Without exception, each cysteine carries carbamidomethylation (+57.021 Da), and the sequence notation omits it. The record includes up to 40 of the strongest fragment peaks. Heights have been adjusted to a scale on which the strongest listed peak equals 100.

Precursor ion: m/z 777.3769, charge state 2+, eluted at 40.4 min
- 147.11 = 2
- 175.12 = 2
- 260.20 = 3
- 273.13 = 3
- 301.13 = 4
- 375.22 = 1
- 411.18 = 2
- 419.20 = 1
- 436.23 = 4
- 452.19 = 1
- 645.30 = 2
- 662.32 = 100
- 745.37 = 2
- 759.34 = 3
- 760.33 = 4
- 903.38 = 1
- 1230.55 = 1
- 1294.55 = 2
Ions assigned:
y1: 147.11
y2: 260.20
a2: 273.13
b2: 301.13
y3: 375.22
b3-H2O: 411.18
b8^2+: 452.19
prec-CH4SO^2+: 745.37
b8: 903.38
b11-CH4SO: 1230.55
b11: 1294.55
Hits:
- HYQAGM[+15.9949]QAYIDIK	0.90
Elemental formula: C69H104N18O21S
Monoisotopic mass: 1552.7344 Da
Error: +3.1 ppm
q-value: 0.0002
Order not fixed by the main ion series: H1-Y2, Q3-A8, Y9-I10

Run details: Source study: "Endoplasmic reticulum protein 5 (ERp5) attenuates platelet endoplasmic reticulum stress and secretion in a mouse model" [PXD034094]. The analysed material came from Mus musculus. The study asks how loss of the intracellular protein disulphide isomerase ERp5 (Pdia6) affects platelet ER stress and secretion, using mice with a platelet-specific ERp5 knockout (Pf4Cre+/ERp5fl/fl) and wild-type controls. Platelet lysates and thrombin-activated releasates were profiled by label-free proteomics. Conditions of this sample: genotype: wild type; material: platelet releasate; treatment: thrombin 0.5 U/ml; time: 5 min; sex: male. Enzyme used for proteolysis: trypsin. Instrument used: Q Exactive HF. Fragmentation used: HCD.